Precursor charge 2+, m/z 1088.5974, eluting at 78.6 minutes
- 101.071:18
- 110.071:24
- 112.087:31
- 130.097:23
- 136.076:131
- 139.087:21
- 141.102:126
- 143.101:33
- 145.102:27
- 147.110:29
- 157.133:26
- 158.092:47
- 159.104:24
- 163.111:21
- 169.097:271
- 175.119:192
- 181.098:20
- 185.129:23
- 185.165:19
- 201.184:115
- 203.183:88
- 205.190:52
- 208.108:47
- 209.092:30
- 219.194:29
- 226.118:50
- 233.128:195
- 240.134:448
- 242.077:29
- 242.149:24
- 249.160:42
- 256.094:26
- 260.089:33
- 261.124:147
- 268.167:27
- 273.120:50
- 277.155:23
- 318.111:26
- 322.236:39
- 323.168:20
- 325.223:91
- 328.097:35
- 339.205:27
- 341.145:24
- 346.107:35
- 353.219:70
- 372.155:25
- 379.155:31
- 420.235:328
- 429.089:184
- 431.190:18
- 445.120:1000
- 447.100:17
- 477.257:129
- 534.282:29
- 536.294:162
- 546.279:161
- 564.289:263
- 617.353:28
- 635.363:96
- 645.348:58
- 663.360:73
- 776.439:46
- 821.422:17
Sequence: [iTRAQ8plex]-DGSVLVPAALQPYLGTDR
Est. probability: 90%
Monoisotopic mass: 2175.1842 Da
Error: -1.8 ppm
Explained intensity: 43%
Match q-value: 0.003
Protein: Serine--tRNA ligase, mitochondrial (Sars2, D3ZM09)
Observed mass: 2175.180 Da
Order not shown by the fragments: V6-Q11, P12-D17
Peak labels: 101.071: imm(Q), 112.087: imm(R-17), 136.076: imm(Y), 158.092: y1-17, 175.119: y1, 240.134: int. PAA, 268.167: int. VPA, 273.120: y2-17, 339.205: int. LQP, 353.219: int. PAAL, 420.235: b1, 431.190: y4-17, 477.257: b2, 536.294: a3, 546.279: b3-18, 564.289: b3, 635.363: a4, 645.348: b4-18, 663.360: b4, 776.439: b5, 821.422: y7

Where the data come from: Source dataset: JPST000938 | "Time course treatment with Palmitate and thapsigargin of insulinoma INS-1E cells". The sample comes from Rattus rattus. Sample details: material: INS-1E insulinoma cells; strain: INS-1E. Proteins were digested with trypsin. Instrument: LTQ Orbitrap Velos (fragmentation by HCD).